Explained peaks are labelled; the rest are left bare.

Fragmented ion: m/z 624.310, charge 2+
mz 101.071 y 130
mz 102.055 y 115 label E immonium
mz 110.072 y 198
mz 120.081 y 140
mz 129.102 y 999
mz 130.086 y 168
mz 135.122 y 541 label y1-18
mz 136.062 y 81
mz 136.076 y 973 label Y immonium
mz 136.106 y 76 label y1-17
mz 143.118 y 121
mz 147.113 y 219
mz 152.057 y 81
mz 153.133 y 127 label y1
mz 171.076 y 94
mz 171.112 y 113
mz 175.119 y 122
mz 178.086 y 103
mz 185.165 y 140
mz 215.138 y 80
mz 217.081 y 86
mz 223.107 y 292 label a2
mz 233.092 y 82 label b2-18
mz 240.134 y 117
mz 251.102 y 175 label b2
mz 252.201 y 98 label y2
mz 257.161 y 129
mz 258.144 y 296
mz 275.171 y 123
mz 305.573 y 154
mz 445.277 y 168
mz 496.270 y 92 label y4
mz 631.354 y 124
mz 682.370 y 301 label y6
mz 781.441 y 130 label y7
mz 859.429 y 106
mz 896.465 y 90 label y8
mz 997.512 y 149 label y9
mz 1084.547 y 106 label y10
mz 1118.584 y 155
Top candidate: YSTDVSVDEVK[+6.0201]
ID confidence: confident
Modified residues: a heavy SILAC label on K11; Elemental formula: C47[13C]6H84N12O22; Calculated monoisotopic mass: 1246.6024 Da; Backbone bonds with an ion: 8 of 10; Protein: Glutamate dehydrogenase 1, mitochondrial (Glud1, P26443)

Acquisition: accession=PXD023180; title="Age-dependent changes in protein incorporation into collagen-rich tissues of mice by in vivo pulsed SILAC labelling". Taxonomy: Mus musculus. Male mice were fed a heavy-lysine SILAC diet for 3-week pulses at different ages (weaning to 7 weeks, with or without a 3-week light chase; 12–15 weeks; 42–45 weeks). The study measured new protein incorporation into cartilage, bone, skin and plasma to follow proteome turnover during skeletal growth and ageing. Conditions of this sample: treatment: pulsed SILAC heavy lysine diet. Proteolytic enzyme: trypsin. MS/MS fragmentation: HCD.